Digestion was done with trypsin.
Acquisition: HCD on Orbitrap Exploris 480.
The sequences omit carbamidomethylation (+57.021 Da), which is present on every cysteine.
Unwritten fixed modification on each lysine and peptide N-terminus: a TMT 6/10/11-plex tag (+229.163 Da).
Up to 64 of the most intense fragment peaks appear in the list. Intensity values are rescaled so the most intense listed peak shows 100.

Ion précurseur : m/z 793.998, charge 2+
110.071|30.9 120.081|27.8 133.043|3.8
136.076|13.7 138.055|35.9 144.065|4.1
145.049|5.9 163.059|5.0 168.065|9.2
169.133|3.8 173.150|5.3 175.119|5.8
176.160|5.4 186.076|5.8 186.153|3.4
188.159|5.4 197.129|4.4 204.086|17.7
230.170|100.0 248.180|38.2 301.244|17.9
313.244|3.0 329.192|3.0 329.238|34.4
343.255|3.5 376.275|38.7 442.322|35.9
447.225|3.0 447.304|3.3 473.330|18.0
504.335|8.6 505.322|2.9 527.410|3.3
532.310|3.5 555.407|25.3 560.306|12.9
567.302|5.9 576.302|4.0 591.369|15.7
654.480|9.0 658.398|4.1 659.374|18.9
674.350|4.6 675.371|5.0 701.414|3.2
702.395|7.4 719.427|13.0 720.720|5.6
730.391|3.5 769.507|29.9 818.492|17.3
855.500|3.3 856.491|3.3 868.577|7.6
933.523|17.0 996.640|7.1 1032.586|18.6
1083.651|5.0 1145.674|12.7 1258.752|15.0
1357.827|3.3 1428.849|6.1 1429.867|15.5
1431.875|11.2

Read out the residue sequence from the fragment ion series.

Precursor neutral mass is 1585.981 Da (m/z 793.998, charge state 2+).

y-ion series, C-terminus onward, starting at 19.018 (water plus a proton):
y1 376.275: +357.257 = K(+229.16)
y2 504.335: +128.060 = Q
y3 591.369: +87.034 = S
y4 719.427: +128.058 = Q
y5 818.492: +99.065 = V
y6 933.523: +115.031 = D
y7 1032.586: +99.063 = V
y8 1145.674: +113.088 = L/I
y9 1258.752: +113.078 = L/I
Delta mass, final y ion to intact peptide (MH+): 328.24 = V with the terminal +229.16

b series, read from the N-terminus, beginning at a proton (1.007):
b1 329.238: +328.231 = V with the terminal +229.16
b2 442.322: +113.084 = L/I
b3 555.407: +113.085 = L/I
b4 654.480: +99.073 = V
b5 769.507: +115.027 = D
b6 868.577: +99.070 = V
b7 996.640: +128.063 = Q
Gap from the last b ion to MH+ - H2O: 572.34 = residues left unassigned

The matched sequence, VLIVDVQSQK, has a theoretical mass of 1585.981 Da. Note that the steps do not separate L from I.

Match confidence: firm, 99%
Assignments: {"230.17": "cleaved tag", "301.24": "a1", "329.24": "b1", "376.28": "y1", "442.32": "b2", "504.34": "y2", "527.41": "a3", "555.41": "b3", "591.37": "y3", "654.48": "b4", "701.41": "y4-H2O", "702.40": "y4-NH3", "719.43": "y4", "769.51": "b5", "818.49": "y5", "868.58": "b6", "933.52": "y6", "996.64": "b7", "1032.59": "y7", "1083.65": "b8", "1145.67": "y8", "1258.75": "y9"}